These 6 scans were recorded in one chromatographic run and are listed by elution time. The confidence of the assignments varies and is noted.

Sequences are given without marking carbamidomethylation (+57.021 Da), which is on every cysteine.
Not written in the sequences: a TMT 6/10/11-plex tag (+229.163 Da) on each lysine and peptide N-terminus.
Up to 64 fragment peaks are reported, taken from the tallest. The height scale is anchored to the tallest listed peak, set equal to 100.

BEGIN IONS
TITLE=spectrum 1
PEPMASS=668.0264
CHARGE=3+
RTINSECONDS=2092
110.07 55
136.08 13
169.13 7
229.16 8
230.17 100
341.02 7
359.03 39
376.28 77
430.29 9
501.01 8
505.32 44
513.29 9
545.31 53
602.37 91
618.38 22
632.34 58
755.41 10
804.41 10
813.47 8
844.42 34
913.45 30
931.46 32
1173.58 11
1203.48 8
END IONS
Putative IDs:
1. SIDSPDSLENIPEK: 99%
Elemental formula: C81[13C]8H146N18[15N]2O31
Theoretical neutral mass: 2001.0672 Da
Error: -4.9 ppm
Backbone bonds with an ion: 9 of 13
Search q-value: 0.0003
Fragment annotation:
376.28 → y(1) +K
505.32 → y(2) +E
602.37 → y(3) +P
430.29 → b(2) +SI
545.31 → b(3) +D
632.34 → b(4) +S
844.42 → b(6) +PD
931.46 → b(7) +S
1173.58 → b(9) +LE
913.45 → b(7)-H2O
230.17 → cleaved tag

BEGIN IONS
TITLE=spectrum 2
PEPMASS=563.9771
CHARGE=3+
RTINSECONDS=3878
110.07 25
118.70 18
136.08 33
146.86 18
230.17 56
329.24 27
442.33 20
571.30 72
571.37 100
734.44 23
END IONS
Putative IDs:
1. VIEYLVGDGPQNR at M+1: 90%
Elemental formula: C72[13C]4H122N19[15N]O23
Theoretical neutral mass: 1687.9096 Da
Backbone bonds with an ion: 5 of 12
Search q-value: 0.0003
Fragment annotation:
571.30 → y(5)
329.24 → b(1) +V
442.33 → b(2) +I
571.37 → b(3) +E
734.44 → b(4) +Y
136.08 → Imm-Y
230.17 → cleaved tag

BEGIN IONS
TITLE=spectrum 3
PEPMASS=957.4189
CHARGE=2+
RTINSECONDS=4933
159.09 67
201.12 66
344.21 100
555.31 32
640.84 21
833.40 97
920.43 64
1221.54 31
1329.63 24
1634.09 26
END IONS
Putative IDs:
1. NPNYDSWDLDSDIM: 90%
Elemental formula: C80[13C]4H121N18[15N]O30S
Theoretical neutral mass: 1912.8352 Da
Error: -6.2 ppm
Backbone bonds with an ion: 5 of 13
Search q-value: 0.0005
Fragment annotation:
344.21 → b(1) +N
555.31 → b(3) +PN
833.40 → b(5) +YD
920.43 → b(6) +S
1221.54 → b(8) +WD
159.09 → Imm-W

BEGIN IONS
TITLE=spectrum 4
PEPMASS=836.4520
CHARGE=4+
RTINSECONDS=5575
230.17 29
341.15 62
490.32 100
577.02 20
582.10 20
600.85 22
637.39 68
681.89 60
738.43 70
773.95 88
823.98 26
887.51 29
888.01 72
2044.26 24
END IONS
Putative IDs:
1. AMGKPQQYIAVQVVPDQMMMFGGK at M+1: 90%
Elemental formula: C141[13C]12H248N33[15N]3O38S4
Theoretical neutral mass: 3340.7777 Da
Backbone bonds with an ion: 6 of 23
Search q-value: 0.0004
Fragment annotation:
490.32 → y(3) +GGK
637.39 → y(4) +F
681.89 → b(8)++
738.43 → b(9)++ +I
773.95 → b(10)++ +A
887.51 → b(12)++ +VQ
341.15 → int(PDQ)
230.17 → cleaved tag
888.01 → b(12)++ isotope

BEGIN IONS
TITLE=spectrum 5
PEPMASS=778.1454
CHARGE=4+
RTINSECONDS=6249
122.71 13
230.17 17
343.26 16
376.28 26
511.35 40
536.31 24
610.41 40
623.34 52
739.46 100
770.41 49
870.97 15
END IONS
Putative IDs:
1. LPAVEVQEEDPGNSLSMAELFSCK at M+1: 90%
Elemental formula: C129[13C]8H220N30[15N]2O45S2
Theoretical neutral mass: 3107.5561 Da
Backbone bonds with an ion: 8 of 23
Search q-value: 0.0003
Fragment annotation:
376.28 → y(1) +K
536.31 → y(2) +C
623.34 → y(3) +S
770.41 → y(4) +F
343.26 → b(1) +L
511.35 → b(3) +PA
610.41 → b(4) +V
739.46 → b(5) +E
230.17 → cleaved tag

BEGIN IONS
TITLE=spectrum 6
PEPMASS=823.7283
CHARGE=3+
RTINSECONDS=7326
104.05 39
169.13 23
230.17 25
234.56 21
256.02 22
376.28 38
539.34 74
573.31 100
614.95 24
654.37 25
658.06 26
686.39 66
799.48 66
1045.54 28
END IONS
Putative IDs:
1. LDDILMDM[Oxidation]GMTDAFDYK at M+1: 45%
2. LDDILMDMGM[Oxidation]TDAFDYK at M+1: 40%
The peaks do not settle the modification site.
Fragment annotation (best match):
376.28 → y(1) +K
539.34 → y(2) +Y
654.37 → y(3) +D
573.31 → b(3) +LDD
686.39 → b(4) +I
799.48 → b(5) +L
1045.54 → b(7) +MD
104.05 → Imm-M
230.17 → cleaved tag

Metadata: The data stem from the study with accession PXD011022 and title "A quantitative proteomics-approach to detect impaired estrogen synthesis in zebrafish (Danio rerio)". The sample is from Danio rerio. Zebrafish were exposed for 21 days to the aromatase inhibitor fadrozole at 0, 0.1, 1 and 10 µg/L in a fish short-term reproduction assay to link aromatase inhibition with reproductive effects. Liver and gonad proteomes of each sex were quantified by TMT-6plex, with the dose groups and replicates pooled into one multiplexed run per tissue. The sample: material: testis; time: 21 days exposure. Digestion was done with trypsin. Measured on Q Exactive.